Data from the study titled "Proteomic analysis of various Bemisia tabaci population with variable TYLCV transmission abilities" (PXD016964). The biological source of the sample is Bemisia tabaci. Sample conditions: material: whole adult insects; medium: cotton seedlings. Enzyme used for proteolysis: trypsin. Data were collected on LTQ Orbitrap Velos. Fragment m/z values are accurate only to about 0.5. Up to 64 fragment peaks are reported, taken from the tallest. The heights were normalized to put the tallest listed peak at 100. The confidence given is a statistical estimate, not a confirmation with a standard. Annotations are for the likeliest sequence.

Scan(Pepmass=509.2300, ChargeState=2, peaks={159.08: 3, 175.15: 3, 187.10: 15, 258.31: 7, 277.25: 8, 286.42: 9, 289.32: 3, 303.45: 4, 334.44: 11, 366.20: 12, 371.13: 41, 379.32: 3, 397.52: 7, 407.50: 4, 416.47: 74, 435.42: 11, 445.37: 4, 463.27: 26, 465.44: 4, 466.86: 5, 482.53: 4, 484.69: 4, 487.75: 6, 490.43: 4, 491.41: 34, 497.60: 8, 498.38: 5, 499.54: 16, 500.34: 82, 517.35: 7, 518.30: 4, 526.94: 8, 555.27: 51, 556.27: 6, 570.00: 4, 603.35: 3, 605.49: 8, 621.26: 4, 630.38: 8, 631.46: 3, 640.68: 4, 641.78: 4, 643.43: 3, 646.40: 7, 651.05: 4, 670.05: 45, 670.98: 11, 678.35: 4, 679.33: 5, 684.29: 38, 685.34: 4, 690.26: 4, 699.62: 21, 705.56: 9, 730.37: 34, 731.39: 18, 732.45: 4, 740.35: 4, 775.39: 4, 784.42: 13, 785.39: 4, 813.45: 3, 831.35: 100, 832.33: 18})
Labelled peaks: 555.27: y5+; 684.29: y6+ +E; 831.35: y7+ +F; 416.47: y7++; 187.10: b2+ +GE; 463.27: b4+ +FE; 621.26: b6+ +GT; 813.45: y7-H2O+; 603.35: b6-H2O+; 690.26: b7-H2O+; 159.08: a2+; 500.34: parent-H2O++; 556.27: y5+ iso1; 685.34: y6+ iso1; 832.33: y7+ iso1
Candidate: GEFEGTSYK - very strong, 99%
Formula: C45H64N10O17 | Monoisotopic mass: 1016.4451 Da | Error: +0.3 ppm | Explained intensity: 49% | Precursor neutral mass: 1016.445 Da